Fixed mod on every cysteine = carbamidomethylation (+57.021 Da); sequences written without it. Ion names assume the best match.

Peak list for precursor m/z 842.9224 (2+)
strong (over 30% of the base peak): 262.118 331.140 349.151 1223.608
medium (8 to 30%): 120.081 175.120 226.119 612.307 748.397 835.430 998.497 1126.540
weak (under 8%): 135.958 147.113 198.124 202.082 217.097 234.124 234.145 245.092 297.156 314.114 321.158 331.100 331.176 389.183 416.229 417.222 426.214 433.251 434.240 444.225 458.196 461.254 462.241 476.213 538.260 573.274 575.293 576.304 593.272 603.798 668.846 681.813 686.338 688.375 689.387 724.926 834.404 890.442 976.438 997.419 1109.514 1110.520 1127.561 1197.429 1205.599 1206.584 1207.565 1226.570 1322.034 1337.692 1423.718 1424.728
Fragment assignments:
- y1 +R, 175.120
- y4 +TFD, 538.260
- y6 +PI, 748.397
- y7 +S, 835.430
- y8 +Y, 998.497
- y9 +Q, 1126.540
- y10 +P, 1223.608
- y10²⁺, 612.307
- y11²⁺ +L, 668.846
- y12 +S, 1423.718
- b2 +FN, 262.118
- b3 +S, 349.151
- b4 +L, 462.241
- y9-NH3, 1109.514
- y10-H2O, 1205.599
- y10-NH3, 1206.584
- y10-NH3²⁺, 603.798
- b2-NH3, 245.092
- b3-H2O, 331.140
- b4-H2O, 444.225
- a2, 234.124
- a3, 321.158
- a4, 434.240
- parent-NH3²⁺, 834.404
- internal PQ-CO, 198.124
- internal NS, 202.082
- internal PQ, 226.119
- internal PQY, 389.183
- internal PQYS, 476.213
- Imm-F, 120.081
- y9-NH3 13C, 1110.520
- y12 13C, 1424.728
First choice: FNSLPQYSPITFDR [almost certain, 99%]
Error: +2.7 ppm; Share of listed intensity explained: 79%; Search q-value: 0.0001; Observed mass: 1683.830 Da; Residues whose order the peaks leave open: F1-N2, P9-I10, T11-D13

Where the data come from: In terms of species, the sample is from Mus musculus. Proximity labelling study identifying proteins near mitofusin 2: biotinylated proteins from mouse B16F10 melanoma cells stably expressing TurboID-MFN2 were enriched on streptavidin beads and analysed by proteomics. Conditions of this sample: strain: B16F10; material: cells; genotype: stable expression of TurboID-MFN2; extract: streptavidin pull-down of biotinylated proteins. Protease for the digest: trypsin. How were the spectra acquired? On Q Exactive, using HCD.